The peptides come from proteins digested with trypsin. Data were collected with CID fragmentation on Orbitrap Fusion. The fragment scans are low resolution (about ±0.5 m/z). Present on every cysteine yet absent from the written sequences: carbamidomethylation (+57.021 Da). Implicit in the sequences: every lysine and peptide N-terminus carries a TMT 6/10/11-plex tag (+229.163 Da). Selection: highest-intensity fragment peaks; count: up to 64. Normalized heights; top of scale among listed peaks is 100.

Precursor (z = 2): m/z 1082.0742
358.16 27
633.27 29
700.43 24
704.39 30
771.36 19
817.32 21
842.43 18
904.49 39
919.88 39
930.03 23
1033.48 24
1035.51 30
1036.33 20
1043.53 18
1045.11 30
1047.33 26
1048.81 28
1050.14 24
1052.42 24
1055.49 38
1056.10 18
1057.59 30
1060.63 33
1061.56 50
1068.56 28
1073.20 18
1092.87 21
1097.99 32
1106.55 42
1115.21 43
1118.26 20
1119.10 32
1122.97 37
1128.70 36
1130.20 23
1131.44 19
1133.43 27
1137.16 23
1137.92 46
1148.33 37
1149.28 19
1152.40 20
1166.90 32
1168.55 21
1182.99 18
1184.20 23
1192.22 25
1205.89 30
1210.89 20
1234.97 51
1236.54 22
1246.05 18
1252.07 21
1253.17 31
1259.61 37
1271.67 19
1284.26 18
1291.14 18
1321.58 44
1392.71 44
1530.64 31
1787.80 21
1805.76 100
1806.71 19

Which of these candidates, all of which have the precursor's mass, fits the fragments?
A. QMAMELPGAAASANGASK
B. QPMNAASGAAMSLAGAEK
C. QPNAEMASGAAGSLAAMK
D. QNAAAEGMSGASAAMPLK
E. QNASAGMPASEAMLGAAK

QPMNAASGAAMSLAGAEK, listed as B. Ion types: b and y; matched: 4 for A, 19 for B, 6 for C, 3 for D and 5 for E.

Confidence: very high, 99%
Peak annotations: 358.16 (b_1), 633.27 (y_4), 700.43 (b_4), 704.39 (y_5), 771.36 (b_5), 817.32 (y_6), 842.43 (b_6), 904.49 (y_7), 1035.51 (y_8), 1036.33 (y_8 13C), 1057.59 (b_9), 1073.20 (precursor-18(2+)), 1106.55 (y_9), 1128.70 (b_10), 1234.97 (y_11), 1259.61 (b_11), 1321.58 (y_12), 1392.71 (y_13), 1530.64 (b_14), 1787.80 (b_17), 1805.76 (y_17), 1806.71 (y_17 13C)